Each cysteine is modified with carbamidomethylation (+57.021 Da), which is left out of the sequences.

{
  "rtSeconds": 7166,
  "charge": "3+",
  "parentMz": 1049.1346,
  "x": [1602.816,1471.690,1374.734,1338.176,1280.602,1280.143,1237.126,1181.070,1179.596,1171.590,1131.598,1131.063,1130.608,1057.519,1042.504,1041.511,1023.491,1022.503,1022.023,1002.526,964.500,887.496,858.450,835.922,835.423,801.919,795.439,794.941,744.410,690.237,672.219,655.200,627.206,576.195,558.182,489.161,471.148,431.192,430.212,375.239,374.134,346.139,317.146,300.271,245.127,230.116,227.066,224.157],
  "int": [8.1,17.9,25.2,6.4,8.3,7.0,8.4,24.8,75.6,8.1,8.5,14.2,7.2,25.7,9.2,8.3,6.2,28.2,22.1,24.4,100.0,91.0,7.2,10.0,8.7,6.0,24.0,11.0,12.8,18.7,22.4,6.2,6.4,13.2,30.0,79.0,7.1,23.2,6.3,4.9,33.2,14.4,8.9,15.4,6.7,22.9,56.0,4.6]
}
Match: (ac)-S(ph)DFDSNPFADPDLNNPFKDPSVTQVTR (99%)
Elemental formula: C134H198N35O51P
Mass error: +3.4 ppm
Matched intensity: 68%
Protein match: Secretory carrier-associated membrane protein 1 (SCAMP1, O15126)
Protein positions: 2-28
Taxon: Homo sapiens
Stretches of unproven order: S1-D4, S5-N6, P11-D12, P16-F17, P20-Q24, V25-R27
What each peak is:
y17 2+	964.50
y8	887.50
b4-H3PO4	489.16
y21 2+	1179.60
b2-H3PO4	227.07
b3-H3PO4	374.13
y19 2+	1057.52
y12	1374.73
y9	1002.53
int(PFAD)	431.19
int(TQ)	230.12
y18 2+	1022.02
b6-H3PO4	690.24
y20 2+	1131.06
b5-H3PO4	576.20
y14	1602.82
y15 2+	858.45
y10	1130.61
y23 2+	1280.14
int(PF)	245.13
int(NPFA)	430.21
y14 2+	801.92
y3	375.24

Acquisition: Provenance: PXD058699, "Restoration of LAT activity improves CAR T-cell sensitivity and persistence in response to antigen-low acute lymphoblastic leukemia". The sample derives from Homo sapiens. Recorded for this sample: strain: Jurkat (CD22BBz CAR clone) co-incubated with NALM6; material: cells; time: 15 min co-incubation; extract: phosphopeptides (TiO2 and Fe-NTA enrichment); fraction: high pH fraction 5. For digestion, trypsin was used. Tandem mass spectra were obtained on Q Exactive HF-X by means of HCD fragmentation.